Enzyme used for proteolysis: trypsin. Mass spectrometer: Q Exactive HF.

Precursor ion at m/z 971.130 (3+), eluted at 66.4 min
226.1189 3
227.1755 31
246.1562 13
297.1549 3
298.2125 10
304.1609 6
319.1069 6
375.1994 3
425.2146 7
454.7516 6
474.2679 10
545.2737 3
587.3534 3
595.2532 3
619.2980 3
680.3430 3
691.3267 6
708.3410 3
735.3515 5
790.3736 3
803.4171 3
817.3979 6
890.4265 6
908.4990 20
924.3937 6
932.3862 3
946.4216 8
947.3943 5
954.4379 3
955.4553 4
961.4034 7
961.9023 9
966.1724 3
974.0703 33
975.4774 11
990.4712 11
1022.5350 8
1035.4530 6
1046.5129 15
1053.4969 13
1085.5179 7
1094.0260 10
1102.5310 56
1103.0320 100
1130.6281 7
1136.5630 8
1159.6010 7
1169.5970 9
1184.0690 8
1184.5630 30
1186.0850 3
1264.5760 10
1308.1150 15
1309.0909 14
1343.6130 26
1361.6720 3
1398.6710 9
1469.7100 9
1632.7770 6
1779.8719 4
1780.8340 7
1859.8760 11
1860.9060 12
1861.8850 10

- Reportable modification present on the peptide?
  Yes; carbamidomethylation on C5.

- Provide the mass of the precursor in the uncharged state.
  The value is 2910.368 Da, the product of (m/z − 1.00728) and 3.

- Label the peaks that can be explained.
  y2+ +AR = 246.1562; y3+ +E = 375.1994; y4+ +V = 474.2679; y5+ +I = 587.3534; y8+ +PSH = 908.4990; y8++ = 454.7516; y9+ +N = 1022.5350; y10+ +F = 1169.5970; y12+ +ND = 1398.6710; y13+ +A = 1469.7100; y13++ = 735.3515; y14+ +Y = 1632.7770; y15+ +F = 1779.8719; y15++ = 890.4265; y16++ +Q = 954.4379; y19++ +PQA = 1102.5310; y20++ +Y = 1184.0690; b2+ +LL = 227.1755; b3+ +A = 298.2125; b5+ +SC[Carbamidomethyl] = 545.2737; b6+ +Y = 708.3410; y12-NH3++ = 691.3267; y19-NH3++ = 1094.0260; a6+ = 680.3430; int(PQA) = 297.1549; int(ASC[Carbamidomethyl]) = 319.1069; int(PQAQ) = 425.2146; y19++ iso1 = 1103.0320

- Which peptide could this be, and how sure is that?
  LLASC[Carbamidomethyl]YPQAQFYANDFNPSHIVEAR (prob. 99%)

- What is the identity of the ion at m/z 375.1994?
  m/z 375.1994 is y3+: the last 3 residues (EAR), charge 1+.

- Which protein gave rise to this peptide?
  Uncharacterized protein sll1526 (sll1526, P74360), residues 59 to 83.

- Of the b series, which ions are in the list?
  b2, b3, b5 and b6.